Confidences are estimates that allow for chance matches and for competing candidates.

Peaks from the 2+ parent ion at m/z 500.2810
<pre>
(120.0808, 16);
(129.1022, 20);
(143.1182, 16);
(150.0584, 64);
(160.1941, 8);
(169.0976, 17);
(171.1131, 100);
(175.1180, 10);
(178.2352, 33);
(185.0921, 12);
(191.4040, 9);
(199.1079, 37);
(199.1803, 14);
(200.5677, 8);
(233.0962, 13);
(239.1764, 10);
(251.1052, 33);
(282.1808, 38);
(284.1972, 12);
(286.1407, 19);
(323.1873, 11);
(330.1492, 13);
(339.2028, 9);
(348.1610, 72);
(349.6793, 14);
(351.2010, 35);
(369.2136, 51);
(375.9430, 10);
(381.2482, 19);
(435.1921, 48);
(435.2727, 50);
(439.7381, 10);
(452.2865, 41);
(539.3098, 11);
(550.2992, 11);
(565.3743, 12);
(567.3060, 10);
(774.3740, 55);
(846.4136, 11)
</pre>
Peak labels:
150.06  y1
251.11  y2
348.16  y3
435.19  y4
171.11  b2
284.20  b3
381.25  b4
452.29  b5
565.37  b6
233.10  y2-H2O
330.15  y3-H2O
143.12  a2
169.10  int PA
185.09  int SP
199.11  int PT
282.18  int ALP
286.14  int SPT
369.21  int PALS
Best match: VALPALSPTM
Confidence: 0.99
Could also be: none
PTMs: none
Chemical formula: C45H78N10O13S
Calculated monoisotopic mass: 998.5471 Da
Precursor mass error: +0.4 ppm
Matched intensity: 63%
Bond coverage: 8 of 9
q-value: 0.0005

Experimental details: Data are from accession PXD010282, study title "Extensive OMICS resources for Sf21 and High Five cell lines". The study's record names Spodoptera frugiperda and Trichoplusia ni. Experimental condition: strain: High Five; material: cells; extract: tryptic peptides, high pH reversed-phase prefractionated; method: MaxQuant Andromeda peak list, HCD FTMS. Proteins were digested with trypsin. The peak lists were processed by MaxQuant, which moves fragments of known charge to their 1+ m/z.